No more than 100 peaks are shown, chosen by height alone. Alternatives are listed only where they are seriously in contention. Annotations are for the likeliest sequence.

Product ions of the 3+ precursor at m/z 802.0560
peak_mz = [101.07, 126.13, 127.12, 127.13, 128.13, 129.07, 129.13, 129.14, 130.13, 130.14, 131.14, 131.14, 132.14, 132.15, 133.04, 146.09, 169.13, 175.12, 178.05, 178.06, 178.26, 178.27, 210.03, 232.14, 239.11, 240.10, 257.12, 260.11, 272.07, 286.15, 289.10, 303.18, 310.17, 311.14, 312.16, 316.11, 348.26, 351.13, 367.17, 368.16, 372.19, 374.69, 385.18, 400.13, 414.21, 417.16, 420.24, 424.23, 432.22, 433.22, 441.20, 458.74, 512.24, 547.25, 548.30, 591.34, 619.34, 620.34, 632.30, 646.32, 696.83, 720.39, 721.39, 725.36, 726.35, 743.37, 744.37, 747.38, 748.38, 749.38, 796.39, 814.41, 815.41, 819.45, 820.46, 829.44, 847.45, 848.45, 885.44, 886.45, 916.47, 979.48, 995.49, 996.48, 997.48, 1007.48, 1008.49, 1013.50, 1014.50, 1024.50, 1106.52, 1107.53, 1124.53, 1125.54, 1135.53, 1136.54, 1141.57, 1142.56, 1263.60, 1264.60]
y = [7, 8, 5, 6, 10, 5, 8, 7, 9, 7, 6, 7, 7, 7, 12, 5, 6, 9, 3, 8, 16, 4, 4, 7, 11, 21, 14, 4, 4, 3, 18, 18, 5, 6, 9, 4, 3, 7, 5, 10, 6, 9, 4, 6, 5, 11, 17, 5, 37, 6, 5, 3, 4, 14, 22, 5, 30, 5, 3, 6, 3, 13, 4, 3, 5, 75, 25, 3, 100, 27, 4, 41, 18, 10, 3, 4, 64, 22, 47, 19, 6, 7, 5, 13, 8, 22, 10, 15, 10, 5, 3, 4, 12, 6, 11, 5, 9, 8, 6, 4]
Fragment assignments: 175.12 (y1); 232.14 (y2); 303.18 (y3); 432.22 (y4); 547.25 (y5); 646.32 (y6); 743.37 (y7); 372.19 (y7²⁺); 814.41 (y8); 885.44 (y9); 1013.50 (y10); 1141.57 (y11); 420.24 (b1); 548.30 (b2); 619.34 (b3); 748.38 (b4); 847.45 (b5); 1007.48 (b6); 1135.53 (b7); 1263.60 (b8); 286.15 (y3-NH3); 414.21 (y4-H2O); 725.36 (y7-H2O); 726.35 (y7-NH3); 995.49 (y10-H2O); 996.48 (y10-NH3); 1124.53 (y11-NH3); 829.44 (b5-H2O); 591.34 (a3); 720.39 (a4); 819.45 (a5); 979.48 (a6); 129.07 (internal AG); 257.12 (internal QQ); 260.11 (internal VC(+57.02)); 289.10 (internal C(+57.02)Q); 312.16 (internal PVD); 316.11 (internal DEA); 385.18 (internal QQQ); 417.16 (internal C(+57.02)QQ); 441.20 (internal PVDE); 512.24 (internal PVDEA); 101.07 (Q immonium); 133.04 (C(cam) immonium); 126.13 (reporter); 127.12 (reporter); 127.13 (reporter); 128.13 (reporter); 129.13 (reporter); 129.14 (reporter); 130.13 (reporter); 130.14 (reporter); 131.14 (reporter); 131.14 (reporter); 132.14 (reporter); 132.15 (reporter); 433.22 (y4 13C); 620.34 (b3 13C); 721.39 (a4 13C); 744.37 (y7 13C); 749.38 (b4 13C); 815.41 (y8 13C); 820.46 (a5 13C); 848.45 (b5 13C); 886.45 (y9 13C); 997.48 (y10-NH3 13C); 1008.49 (b6 13C); 1014.50 (y10 13C); 1125.54 (y11-NH3 13C); 1136.54 (b7 13C); 1142.56 (y11 13C); 1264.60 (b8 13C)
Rank 1: (+304.21)-DQAEVC(+57.02)QQQQAAPVDEAGR 99%
Modified residues: a TMTpro tag on the N-terminus and carbamidomethylation on C6
Molecular formula: C91[13C]7H159N29[15N]2O37S
Calculated mass: 2403.1409 Da
Mass error: +2.2 ppm
Share of listed intensity explained: 85%
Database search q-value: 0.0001
Protein match: Spectrin alpha chain, erythrocytic 1 (Spta1, P08032)
Position in protein: 958-976
Species: Mus musculus
Neutral mass: 2403.146 Da

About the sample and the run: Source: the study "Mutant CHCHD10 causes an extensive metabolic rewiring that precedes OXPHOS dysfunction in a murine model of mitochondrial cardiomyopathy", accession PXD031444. Sample source (organism): Mus musculus. Experimental condition: material: heart. Proteolysis: trypsin. Mass spectrometer: Orbitrap Fusion Lumos. Fragmentation method: HCD.